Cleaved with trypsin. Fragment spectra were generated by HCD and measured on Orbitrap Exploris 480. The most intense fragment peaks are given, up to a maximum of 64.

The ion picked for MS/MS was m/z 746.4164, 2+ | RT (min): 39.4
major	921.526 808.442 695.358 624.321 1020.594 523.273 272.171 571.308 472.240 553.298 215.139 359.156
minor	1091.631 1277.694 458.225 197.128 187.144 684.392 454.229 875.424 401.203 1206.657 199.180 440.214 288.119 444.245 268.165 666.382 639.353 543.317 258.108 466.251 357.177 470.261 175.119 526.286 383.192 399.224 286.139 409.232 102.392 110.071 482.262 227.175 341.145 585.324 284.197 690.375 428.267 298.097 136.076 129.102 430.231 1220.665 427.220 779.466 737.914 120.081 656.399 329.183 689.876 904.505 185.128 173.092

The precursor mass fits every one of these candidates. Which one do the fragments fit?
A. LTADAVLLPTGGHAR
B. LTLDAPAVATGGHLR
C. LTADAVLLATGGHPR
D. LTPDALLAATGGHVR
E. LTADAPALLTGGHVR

C, which is LTADAVLLATGGHPR.

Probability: 0.99
What each peak is: H immonium 110.071, int TA 173.092, y1+ 175.119, int LA 185.128, a2+ 187.144, b2-H2O+ 197.128, int LL-CO 199.180, b2+ 215.139, int LL 227.175, int ADA 258.108, b3-H2O+ 268.165, y2+ 272.171, int AVL 284.197, int DAV 286.139, int TAD 288.119, int ADAV 357.177, int TADA 359.156, b4-H2O+ 383.192, int DAVL 399.224, b4+ 401.203, y3+ 409.232, a5+ 444.245, b5-H2O+ 454.229, y4+ 466.251, b5+ 472.240, y5+ 523.273, a6+ 543.317, b6-H2O+ 553.298, b6+ 571.308, y6+ 624.321, y13++ 639.353, a7+ 656.399, b7-H2O+ 666.382, b7+ 684.392, y14++ 689.876, y14++ isotope 690.375, y7+ 695.358, b8-H2O+ 779.466, y8+ 808.442, y9-NH3+ 904.505, y9+ 921.526, y10+ 1020.594, y11+ 1091.631, y12+ 1206.657, b13+ 1220.665, y13+ 1277.694